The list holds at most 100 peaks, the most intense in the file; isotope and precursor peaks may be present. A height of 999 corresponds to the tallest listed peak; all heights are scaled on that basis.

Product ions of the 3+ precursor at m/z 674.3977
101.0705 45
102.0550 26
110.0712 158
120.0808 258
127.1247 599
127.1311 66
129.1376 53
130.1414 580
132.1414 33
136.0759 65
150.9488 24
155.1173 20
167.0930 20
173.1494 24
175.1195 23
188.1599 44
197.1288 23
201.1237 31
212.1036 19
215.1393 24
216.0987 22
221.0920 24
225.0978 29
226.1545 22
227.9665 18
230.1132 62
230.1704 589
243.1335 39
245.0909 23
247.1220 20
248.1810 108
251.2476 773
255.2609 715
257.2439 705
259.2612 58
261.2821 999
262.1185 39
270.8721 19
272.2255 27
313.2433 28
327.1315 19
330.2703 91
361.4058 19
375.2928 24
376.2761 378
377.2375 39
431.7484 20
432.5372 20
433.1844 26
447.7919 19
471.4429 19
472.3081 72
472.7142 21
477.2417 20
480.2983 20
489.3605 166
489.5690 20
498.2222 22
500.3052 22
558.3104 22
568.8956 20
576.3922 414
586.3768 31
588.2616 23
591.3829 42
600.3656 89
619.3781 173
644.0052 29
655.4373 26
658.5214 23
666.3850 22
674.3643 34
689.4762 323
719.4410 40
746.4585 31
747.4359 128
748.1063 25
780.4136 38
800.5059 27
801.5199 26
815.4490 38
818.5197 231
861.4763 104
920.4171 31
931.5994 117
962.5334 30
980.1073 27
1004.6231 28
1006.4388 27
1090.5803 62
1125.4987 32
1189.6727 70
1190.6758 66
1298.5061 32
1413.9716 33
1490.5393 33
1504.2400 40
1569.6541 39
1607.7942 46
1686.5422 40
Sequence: FNK[TMT6plex]QNTQLELSIK[TMT6plex]
Match confidence: 99%
Monoisotopic mass: 2020.1723 Da; Error: -0.5 ppm; Explained intensity: 45%; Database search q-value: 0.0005; Residues whose order the peaks leave open: F1-N2
Fragment assignments:
127.1247	reporter
230.1704	cleaved tag
130.1414	reporter
576.3922	y3
376.2761	y1
689.4762	y4
120.0808	imm F
818.5197	y5
619.3781	b3
489.3605	y2
747.4359	b4
931.5994	y6
861.4763	b5
600.3656	int NK[TMT6plex]Q
127.1311	reporter
1090.5803	b7
129.1376	reporter
101.0705	imm Q
591.3829	a3
719.4410	a4
262.1185	b2
962.5334	b6
800.5059	y5-H2O
102.0550	imm E
245.0909	b2-NH3

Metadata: Sample origin: Mytilus galloprovincialis. Conditions of this sample: run type: fraction series; material: gills; mixed conditions: control, solvent control (acetone) and TDCPP 10 µg/L at 7 and 28 days; extract: high pH reversed-phase peptide fraction; fraction: fraction 6. Cleavage enzyme: trypsin. Spectra were acquired on LTQ Orbitrap Elite.